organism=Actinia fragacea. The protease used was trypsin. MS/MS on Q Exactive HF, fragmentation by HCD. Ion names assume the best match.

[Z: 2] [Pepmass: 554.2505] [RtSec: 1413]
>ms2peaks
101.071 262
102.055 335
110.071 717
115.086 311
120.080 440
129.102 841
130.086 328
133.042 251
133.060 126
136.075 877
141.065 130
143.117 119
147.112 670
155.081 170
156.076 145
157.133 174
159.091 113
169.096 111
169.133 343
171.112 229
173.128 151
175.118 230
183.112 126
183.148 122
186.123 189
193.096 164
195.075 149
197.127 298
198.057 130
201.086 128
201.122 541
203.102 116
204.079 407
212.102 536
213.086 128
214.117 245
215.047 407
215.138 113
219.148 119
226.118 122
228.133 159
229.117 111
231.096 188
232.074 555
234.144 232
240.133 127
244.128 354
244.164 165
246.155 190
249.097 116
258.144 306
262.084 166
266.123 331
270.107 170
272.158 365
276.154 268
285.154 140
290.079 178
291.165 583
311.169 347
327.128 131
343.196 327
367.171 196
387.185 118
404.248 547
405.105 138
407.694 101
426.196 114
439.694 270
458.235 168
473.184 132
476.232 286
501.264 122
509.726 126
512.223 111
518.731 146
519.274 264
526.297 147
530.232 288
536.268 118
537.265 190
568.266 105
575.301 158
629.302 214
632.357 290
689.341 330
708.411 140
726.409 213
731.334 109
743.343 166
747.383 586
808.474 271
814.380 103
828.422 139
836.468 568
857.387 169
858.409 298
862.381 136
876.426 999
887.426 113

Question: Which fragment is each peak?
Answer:
- y1, 147.112
- y2, 234.144
- y3, 291.165
- y4, 404.248
- y5, 519.274
- y6, 632.357
- y7, 747.383
- y8, 876.426
- y9++, 518.731
- b2, 232.074
- y1-H2O, 129.102
- y1-NH3, 130.086
- y5-H2O, 501.264
- y8-H2O, 858.409
- y9-H2O++, 509.726
- a2, 204.079
- int(IGS-H2O), 240.133
- int(IGS), 258.144
- int(C[+57.0215]ED), 405.105
- int(EDLD), 473.184
- imm E, 102.055
- imm C(cam), 133.042

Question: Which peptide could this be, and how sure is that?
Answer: {"AC[+57.0215]EDLDIGSK": "99%"}

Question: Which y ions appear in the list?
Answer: y1, y2, y3, y4, y5, y6, y7, y8 and y9.

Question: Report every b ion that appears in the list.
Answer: b2.

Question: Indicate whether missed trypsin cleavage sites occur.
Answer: No.

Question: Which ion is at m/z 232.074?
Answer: The peak at m/z 232.074 belongs to b2, i.e. the first 2 residues (AC), charge 1+.